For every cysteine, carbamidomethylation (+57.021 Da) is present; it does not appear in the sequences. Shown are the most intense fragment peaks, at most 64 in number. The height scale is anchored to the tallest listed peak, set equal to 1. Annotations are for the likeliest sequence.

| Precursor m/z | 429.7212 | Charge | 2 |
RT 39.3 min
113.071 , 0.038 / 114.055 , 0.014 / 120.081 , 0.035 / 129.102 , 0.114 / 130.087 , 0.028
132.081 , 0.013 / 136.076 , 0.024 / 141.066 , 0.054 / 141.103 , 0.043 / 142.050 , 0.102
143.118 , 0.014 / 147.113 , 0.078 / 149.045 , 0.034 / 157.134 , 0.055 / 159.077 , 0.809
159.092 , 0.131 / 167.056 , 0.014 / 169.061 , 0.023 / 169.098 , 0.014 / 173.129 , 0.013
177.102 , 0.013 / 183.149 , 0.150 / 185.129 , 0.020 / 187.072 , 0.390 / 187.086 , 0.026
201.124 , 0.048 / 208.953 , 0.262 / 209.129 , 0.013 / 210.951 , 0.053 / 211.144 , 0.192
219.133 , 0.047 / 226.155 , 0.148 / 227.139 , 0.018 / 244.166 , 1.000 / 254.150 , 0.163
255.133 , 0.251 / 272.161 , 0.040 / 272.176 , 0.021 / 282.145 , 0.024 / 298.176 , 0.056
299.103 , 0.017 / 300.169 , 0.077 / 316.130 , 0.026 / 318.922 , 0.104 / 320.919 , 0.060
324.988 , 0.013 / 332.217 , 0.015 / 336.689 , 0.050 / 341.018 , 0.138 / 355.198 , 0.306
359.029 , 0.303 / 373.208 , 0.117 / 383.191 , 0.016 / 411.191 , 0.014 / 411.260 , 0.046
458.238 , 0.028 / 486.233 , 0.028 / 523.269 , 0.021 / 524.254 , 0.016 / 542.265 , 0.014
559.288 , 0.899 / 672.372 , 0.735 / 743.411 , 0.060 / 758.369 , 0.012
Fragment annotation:
- y1+ +K, 147.113
- y2+ +P, 244.166
- y3+ +E, 373.208
- y4+ +W, 559.288
- y5+ +L, 672.372
- y5++, 336.689
- y6+ +A, 743.411
- b2+ +N[Deamidated]A, 187.072
- b4+ +LW, 486.233
- y1-H2O+, 129.102
- y1-NH3+, 130.087
- y2-H2O+, 226.155
- y2-NH3+, 227.139
- y3-H2O+, 355.198
- y4-NH3+, 542.265
- b2-H2O+, 169.061
- b3-H2O+, 282.145
- a2+, 159.077
- a3+, 272.161
- a4+, 458.238
- int AL-CO, 157.134
- int AL, 185.129
- int LW-CO, 272.176
- int LW, 300.169
- int WE, 316.130
- imm. W, 159.092
Possible sequences:
1) N[Deamidated]ALWEPK (very strong)
Mods: deamidation on N1 | Formula: C40H59N9O12 | Precursor mass error: -0.5 ppm | Matched intensity: 68% | Backbone bonds with an ion: 6 of 6 | Protein match: Nuclear nucleic acid-binding protein C1D (C1D, Q13901) | Location: 120-126 | Organism: Homo sapiens | Measured neutral mass: 857.428 Da | Order not fixed by the main ion series: none

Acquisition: Origin (species): Homo sapiens. The protein sample was treated with trypsin for digestion. Spectra were acquired by HCD fragmentation.